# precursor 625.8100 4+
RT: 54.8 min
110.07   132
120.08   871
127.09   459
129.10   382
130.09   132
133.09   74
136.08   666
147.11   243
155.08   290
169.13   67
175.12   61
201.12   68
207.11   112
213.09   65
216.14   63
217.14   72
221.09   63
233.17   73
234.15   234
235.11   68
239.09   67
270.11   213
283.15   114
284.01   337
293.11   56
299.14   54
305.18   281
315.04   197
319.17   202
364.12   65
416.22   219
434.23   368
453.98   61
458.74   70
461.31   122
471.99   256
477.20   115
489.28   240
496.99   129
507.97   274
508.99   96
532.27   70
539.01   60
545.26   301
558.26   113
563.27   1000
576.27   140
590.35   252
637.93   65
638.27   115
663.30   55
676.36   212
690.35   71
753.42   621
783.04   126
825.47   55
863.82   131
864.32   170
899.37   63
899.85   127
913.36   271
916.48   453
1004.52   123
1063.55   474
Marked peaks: y1 (147.11) | y4 (461.31) | y5 (590.35) | y6 (753.42) | y7 (916.48) | y7^2 (458.74) | y8 (1063.55) | y8^2 (532.27) | b2 (155.08) | b3 (270.11) | y1-18 (129.10) | y1-17 (130.09) | a2 (127.09) | immonium H (110.07) | immonium F (120.08) | immonium Y (136.08)
Interpretation: GPDEEGVHEINFLFYYESVKK (confidence 90%)
Mods: none
Precursor mass error: +6.0 ppm
Share of listed intensity explained: 43%
Precursor neutral mass: 2499.211 Da
Stretches of unproven order: G1-P2, E4-L13, S18-K20

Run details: The specimen is from Homo sapiens. The proteins underwent trypsin digestion. Fragmentation method: HCD.